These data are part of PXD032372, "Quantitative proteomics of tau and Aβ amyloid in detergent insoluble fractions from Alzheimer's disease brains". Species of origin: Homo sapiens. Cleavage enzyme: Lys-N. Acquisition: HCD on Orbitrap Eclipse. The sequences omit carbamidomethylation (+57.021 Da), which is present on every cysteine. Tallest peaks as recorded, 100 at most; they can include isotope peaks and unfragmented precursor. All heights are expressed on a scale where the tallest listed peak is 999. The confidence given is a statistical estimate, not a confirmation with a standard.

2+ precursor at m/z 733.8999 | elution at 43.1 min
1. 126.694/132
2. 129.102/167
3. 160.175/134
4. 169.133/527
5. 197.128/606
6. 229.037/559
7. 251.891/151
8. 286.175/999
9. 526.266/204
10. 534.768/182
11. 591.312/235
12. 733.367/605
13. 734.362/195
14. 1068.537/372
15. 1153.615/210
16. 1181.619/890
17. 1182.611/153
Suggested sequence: KPTVASQNQNLPVA
P(correct): 0.60
Also possible: none of these (prob. 0.40)
Observed mass: 1465.785 Da
Marked peaks: 169.133 is internal PV-CO | 197.128 is internal PV | 286.175 is y3 | 526.266 is b10-NH3++ | 534.768 is b10++ | 591.312 is b11++ | 1068.537 is b10 | 1181.619 is b11